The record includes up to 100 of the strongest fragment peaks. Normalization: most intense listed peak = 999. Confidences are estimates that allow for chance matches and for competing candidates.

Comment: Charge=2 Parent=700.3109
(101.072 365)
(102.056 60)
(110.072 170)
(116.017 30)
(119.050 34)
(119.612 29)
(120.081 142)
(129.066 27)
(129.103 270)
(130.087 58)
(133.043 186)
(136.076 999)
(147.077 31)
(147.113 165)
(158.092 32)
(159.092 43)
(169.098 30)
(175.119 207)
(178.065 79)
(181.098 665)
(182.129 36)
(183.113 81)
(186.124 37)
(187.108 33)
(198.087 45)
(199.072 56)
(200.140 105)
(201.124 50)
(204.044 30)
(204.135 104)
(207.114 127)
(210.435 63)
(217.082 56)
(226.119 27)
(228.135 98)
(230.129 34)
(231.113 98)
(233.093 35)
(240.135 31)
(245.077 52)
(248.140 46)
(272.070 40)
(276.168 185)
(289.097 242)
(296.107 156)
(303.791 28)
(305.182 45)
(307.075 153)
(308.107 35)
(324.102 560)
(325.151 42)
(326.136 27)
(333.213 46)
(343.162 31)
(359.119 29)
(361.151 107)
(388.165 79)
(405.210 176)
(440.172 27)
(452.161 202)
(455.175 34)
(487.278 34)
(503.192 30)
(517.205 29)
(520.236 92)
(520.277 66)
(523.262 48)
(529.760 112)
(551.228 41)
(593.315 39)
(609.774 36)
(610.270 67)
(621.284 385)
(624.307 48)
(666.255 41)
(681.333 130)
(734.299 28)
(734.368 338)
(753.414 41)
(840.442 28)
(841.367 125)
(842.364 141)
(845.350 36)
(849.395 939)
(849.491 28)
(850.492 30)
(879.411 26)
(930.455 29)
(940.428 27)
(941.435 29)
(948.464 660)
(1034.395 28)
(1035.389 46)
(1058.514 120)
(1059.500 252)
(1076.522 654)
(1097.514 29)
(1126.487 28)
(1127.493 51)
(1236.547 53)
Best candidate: YC(+57.02)QVDITDETR
Estimated confidence: 99%
Also possible: none in contention
Modifications: carbamidomethylation on C2
Chemical formula: C57H90N16O23S
Precursor error: -0.9 ppm
Backbone bonds with an ion: 10 of 10
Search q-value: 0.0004
From protein: Biogenesis of lysosome-related organelles complex 1 subunit 4-like (LOC116299536, A0A6P8IA71)
Residues: 28-38
Neutral mass: 1398.607 Da
Residues whose order the peaks leave open: none
Peak annotations: Imm-Y 136.076 | y7 849.395 | y8 948.464 | y9 1076.522 | b2 324.102 | y5 621.284 | Imm-Q 101.072 | y6 734.368 | y9-17 1059.500 | C(+57.02)Q internal 289.097 | y1 175.119 | b3 452.161 | Imm-C(cam) 133.043 | y2 276.168 | y3 405.210 | a2 296.107 | y9-18 1058.514 | y9-18^2 529.760 | QV-28 internal 200.140 | QV internal 228.135 | y4 520.236 | C(+57.02)QV internal 388.165 | y10-17^2 610.270 | Imm-E 102.056 | TD internal 217.082 | TD-18 internal 199.072 | y10 1236.547 | DE internal 245.077 | b5 666.255 | b4 551.228 | y10-18^2 609.774 | y1-17 158.092 | QVD internal 343.162 | C(+57.02)QVD internal 503.192 | y8-18 930.455

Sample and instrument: Sample origin: Actinia fragacea. Experimental condition: extract: SDT buffer protein extract, trypsin digest. Cleaved with trypsin. For these measurements the instrument was Q Exactive HF and fragmentation was done by HCD.